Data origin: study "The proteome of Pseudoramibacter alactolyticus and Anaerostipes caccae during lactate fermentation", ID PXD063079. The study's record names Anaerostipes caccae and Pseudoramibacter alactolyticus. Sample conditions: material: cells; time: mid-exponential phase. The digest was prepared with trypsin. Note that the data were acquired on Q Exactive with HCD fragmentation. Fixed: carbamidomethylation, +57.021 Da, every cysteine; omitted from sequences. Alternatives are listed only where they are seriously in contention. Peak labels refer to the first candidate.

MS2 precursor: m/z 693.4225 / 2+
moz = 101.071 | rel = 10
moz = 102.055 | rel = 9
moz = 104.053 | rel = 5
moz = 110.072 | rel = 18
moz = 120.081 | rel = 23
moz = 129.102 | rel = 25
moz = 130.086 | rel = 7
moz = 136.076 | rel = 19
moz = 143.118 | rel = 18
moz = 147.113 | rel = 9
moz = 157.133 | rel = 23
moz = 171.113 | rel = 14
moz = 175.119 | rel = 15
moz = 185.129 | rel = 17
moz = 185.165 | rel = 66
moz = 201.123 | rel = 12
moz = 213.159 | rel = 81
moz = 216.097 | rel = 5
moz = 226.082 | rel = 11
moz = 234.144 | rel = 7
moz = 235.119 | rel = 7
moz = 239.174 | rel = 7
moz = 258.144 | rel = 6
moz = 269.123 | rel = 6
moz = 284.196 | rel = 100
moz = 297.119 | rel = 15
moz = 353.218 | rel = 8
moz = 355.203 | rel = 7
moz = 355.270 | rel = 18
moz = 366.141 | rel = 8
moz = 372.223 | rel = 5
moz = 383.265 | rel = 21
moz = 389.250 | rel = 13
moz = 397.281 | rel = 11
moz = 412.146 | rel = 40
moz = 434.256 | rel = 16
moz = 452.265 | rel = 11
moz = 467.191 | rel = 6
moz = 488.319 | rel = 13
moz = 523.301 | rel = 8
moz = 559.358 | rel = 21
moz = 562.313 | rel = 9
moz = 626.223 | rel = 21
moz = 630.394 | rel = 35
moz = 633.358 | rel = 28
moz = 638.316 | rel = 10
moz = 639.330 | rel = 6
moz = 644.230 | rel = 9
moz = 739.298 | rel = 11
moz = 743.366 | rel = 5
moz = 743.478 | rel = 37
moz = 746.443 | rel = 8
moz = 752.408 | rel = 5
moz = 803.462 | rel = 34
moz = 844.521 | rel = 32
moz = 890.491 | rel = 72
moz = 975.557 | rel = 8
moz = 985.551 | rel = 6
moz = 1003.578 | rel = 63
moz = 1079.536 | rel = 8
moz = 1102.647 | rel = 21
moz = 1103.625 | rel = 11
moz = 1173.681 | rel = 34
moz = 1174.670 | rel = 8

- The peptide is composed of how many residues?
  The peptide has 14 residues.

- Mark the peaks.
    147.113 y1 +K
  234.144 y2 +S
  434.256 y4 +SL
  562.313 y5 +Q
  633.358 y6 +A
  746.443 y7 +I
  803.462 y8 +G
  890.491 y9 +S
  1003.578 y10 +L
  1102.647 y11 +V
  1173.681 y12 +A
  213.159 b2 +VL
  284.196 b3 +A
  383.265 b4 +V
  129.102 y1-H2O
  130.086 y1-NH3
  185.165 a2
  355.270 a4
  143.118 internal-AV-CO
  157.133 internal-LA-CO
  171.113 internal-AV
  185.129 internal-LA
  201.123 internal-LS
  216.097 internal-QS
  258.144 internal-LSG
  397.281 internal-LAVL
  101.071 immonium Q

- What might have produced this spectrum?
  1. VLAVLSGIAQSLSK | 0.99

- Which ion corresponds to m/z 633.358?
  The peak at m/z 633.358 is y6: the last 6 residues (AQSLSK), charge 1+.

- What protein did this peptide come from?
  Adenylosuccinate lyase (purB, E6MGQ6, Pseudoramibacter alactolyticus), residues 244 to 257.

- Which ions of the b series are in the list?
  b2, b3 and b4.